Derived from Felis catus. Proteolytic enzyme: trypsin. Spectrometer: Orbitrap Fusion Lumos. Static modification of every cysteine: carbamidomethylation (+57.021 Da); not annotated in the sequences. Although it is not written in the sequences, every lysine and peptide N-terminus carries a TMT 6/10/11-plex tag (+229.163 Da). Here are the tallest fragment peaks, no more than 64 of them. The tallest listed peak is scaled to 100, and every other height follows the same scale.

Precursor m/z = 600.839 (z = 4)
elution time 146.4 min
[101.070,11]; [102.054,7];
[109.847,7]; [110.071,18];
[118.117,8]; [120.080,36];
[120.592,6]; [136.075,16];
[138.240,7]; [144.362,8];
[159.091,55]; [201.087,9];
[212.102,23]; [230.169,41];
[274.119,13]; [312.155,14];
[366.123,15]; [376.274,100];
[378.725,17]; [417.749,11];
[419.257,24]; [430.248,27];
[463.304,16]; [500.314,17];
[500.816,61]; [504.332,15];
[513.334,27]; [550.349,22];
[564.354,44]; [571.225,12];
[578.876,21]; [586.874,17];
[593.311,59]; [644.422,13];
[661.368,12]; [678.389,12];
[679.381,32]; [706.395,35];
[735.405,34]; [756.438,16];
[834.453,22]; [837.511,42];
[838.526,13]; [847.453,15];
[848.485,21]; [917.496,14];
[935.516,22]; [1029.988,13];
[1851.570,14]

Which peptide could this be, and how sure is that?
AEYLQTWDTLLPNIHK (confident, 99%)

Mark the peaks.
101.070: Imm-Q | 102.054: Imm-E | 110.071: Imm-H | 136.075: Imm-Y | 159.091: Imm-W | 212.102: int(PN) | 230.169: cleaved tag | 376.274: y1 | 419.257: y5^2+ | 430.248: b2 | 513.334: y2 | 593.311: b3 | 706.395: b4 | 834.453: b5 | 837.511: y5 | 917.496: b6-H2O

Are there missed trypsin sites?
No.

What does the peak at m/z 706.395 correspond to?
The signal at m/z 706.395 is annotated b4: the first 4 residues (AEYL), charge 1+.

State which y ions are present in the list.
y1, y2 and y5.